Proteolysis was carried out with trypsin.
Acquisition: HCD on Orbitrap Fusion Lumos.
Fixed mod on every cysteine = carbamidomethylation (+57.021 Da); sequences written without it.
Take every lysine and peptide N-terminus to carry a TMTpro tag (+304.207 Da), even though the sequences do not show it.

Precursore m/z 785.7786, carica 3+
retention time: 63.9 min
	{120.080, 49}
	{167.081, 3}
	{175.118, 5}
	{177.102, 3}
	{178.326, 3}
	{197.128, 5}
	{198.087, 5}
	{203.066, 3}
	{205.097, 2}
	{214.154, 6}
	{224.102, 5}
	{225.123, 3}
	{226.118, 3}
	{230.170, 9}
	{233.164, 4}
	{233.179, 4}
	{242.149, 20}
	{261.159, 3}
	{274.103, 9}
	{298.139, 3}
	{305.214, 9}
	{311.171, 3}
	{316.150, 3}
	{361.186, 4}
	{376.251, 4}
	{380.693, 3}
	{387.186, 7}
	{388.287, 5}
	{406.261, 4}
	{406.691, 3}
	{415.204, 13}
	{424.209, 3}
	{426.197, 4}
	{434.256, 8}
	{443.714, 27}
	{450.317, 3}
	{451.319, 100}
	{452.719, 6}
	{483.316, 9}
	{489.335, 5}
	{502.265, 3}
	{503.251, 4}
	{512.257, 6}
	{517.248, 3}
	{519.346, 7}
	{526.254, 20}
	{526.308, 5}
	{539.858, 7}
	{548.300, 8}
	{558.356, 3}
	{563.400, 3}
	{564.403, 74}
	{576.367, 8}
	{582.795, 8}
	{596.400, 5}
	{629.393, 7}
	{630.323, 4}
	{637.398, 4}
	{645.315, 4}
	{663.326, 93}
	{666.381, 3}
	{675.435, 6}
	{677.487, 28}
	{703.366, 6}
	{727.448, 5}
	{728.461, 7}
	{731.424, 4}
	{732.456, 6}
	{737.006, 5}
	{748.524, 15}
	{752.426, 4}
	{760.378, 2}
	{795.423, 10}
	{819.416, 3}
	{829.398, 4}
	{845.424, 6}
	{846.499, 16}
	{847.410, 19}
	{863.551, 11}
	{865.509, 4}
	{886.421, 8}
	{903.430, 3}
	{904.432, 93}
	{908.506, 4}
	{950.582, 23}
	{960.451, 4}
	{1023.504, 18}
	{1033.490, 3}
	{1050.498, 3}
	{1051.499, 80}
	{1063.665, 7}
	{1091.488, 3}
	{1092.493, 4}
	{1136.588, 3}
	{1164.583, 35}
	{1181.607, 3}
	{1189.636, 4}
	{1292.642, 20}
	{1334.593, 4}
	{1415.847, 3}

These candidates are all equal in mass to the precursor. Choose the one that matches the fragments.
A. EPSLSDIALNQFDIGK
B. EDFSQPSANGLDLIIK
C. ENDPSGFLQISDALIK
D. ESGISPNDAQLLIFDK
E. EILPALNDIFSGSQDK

The peptide is ENDPSGFLQISDALIK (C).

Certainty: high
Assigned peaks:
451.32 → y1
904.43 → b6
663.33 → b3
1051.50 → b7
564.40 → y2
120.08 → imm F
1164.58 → b8
677.49 → y3
950.58 → y6
242.15 → int(LQ)
1292.64 → b9
847.41 → b5
1023.50 → a7
748.52 → y4
863.55 → y5
274.10 → int(SDA)
305.21 → cleaved tag
434.26 → b1
886.42 → b6-18
548.30 → b2
387.19 → int(ISDA)
1063.67 → y7
214.15 → int(LQ-28)
630.32 → int(PSGFLQ)
406.26 → a1
233.16 → int(FL-28)
829.40 → b5-18
645.32 → b3-18
177.10 → int(GF-28)
316.15 → int(ISD)
1136.59 → a8
819.42 → a5
261.16 → int(FL)
298.14 → int(ISD-18)
203.07 → int(SD)
1033.49 → b7-18
502.27 → int(PSGFL)
205.10 → int(GF)
760.38 → b4